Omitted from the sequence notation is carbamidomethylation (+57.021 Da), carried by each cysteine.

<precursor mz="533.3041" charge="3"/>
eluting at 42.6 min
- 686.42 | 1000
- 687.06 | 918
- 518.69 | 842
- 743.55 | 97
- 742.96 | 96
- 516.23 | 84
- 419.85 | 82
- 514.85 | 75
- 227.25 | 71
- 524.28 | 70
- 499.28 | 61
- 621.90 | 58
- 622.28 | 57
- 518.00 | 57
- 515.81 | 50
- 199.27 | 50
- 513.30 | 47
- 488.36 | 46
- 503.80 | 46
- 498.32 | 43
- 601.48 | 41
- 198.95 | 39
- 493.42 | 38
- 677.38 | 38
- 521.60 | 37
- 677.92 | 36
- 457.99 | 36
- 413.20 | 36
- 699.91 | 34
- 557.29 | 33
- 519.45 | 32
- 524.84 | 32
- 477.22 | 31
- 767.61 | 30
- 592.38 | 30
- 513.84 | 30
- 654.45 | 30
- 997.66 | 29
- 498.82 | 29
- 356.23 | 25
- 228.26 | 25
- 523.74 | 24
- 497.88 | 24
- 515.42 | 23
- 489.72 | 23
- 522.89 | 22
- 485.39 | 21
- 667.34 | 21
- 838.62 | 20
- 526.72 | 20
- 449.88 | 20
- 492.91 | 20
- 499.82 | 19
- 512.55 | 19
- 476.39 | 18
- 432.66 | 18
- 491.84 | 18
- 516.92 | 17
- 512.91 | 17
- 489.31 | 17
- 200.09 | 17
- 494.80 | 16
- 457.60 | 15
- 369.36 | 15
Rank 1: IIEEQERVIELAR
Est. probability: 99%
Mods: none | Monoisotopic mass: 1596.8835 Da | Precursor mass error: +4.3 ppm | Explained intensity: 32% | Cleavages seen: 7 of 12 | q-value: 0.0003 | Order taken from the database: E6-V8, E10-R13
Peak assignments:
  488.36 y(4)
  601.48 y(5)
  493.42 y(8)++
  621.90 y(10)++
  686.42 y(11)++
  742.96 y(12)++
  227.25 b(2)
  356.23 b(3)
  485.39 b(4)
  997.66 b(8)
  419.85 y(7)-H2O++
  199.27 a(2)
  489.31 y(4) isotope

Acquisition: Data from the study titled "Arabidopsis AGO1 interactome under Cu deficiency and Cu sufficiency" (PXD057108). The sample originates from Arabidopsis thaliana. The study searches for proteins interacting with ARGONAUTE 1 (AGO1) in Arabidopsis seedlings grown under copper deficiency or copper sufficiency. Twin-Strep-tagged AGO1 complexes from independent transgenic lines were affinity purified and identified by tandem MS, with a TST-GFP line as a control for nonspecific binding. Seedlings grown 12 days on Cu-sufficient or Cu-deficient plates; TST-AGO1 complexes purified on Strep-Tactin XT; short SDS-PAGE, in-gel trypsin digestion, C18 desalting; nanoLC C18 60 min gradient, Orbitrap Fusion positive DDA Top50 with CID ion-trap MS/MS. Digestion enzyme: trypsin. Run on Orbitrap Fusion, fragmented with CID. The fragment scans are low resolution (about ±0.5 m/z).